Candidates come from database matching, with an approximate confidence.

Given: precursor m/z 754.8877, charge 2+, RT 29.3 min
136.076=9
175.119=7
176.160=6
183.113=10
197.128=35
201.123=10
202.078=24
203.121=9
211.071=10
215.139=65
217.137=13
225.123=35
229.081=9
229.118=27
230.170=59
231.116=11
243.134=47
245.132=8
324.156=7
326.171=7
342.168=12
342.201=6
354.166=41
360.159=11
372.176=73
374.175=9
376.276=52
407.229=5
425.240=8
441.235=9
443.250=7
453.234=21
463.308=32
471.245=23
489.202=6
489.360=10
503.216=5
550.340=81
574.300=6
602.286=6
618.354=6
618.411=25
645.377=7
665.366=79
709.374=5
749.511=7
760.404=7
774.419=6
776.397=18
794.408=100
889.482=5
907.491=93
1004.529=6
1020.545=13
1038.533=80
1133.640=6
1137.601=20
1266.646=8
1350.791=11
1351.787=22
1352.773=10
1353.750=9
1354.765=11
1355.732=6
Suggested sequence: EIEVMLEDSSK(+229.16), probability 99%
Modified residues: a TMT 6/10/11-plex tag on K11
Chemical formula: C61[13C]4H110N13[15N]O24S
Precursor mass error: -2.3 ppm
Share of listed intensity explained: 76%
Bonds covered: 9 of 10
Source protein: Ribosome maturation factor RimP (rimP, A0AAD1DVY0)
Residues the ladder does not order: E1-I2
Marked peaks: 376.276 [y1], 463.308 [y2], 550.340 [y3], 665.366 [y4], 794.408 [y5], 907.491 [y6], 1038.533 [y7], 1137.601 [y8], 1266.646 [y9], 243.134 [b2], 372.176 [b3], 471.245 [b4], 602.286 [b5], 776.397 [y5-H2O], 889.482 [y6-H2O], 225.123 [b2-H2O], 354.166 [b3-H2O], 453.234 [b4-H2O], 215.139 [a2], 443.250 [a4], 201.123 [int EV-CO], 203.121 [int VM-CO], 217.137 [int ML-CO], 229.118 [int EV], 231.116 [int VM], 245.132 [int ML], 342.201 [int IEV], 360.159 [int EVM], 374.175 [int MLE], 489.202 [int MLED], 230.170 [tag ion]

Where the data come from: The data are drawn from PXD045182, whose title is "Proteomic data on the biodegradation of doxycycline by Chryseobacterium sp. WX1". Sample origin: Chryseobacterium sp. P567. The sample: strain: WX1; material: cells; time: 24 h; medium: doxycycline degradation medium. Enzyme: trypsin. Which instrument and fragmentation? Orbitrap Exploris 480 and HCD.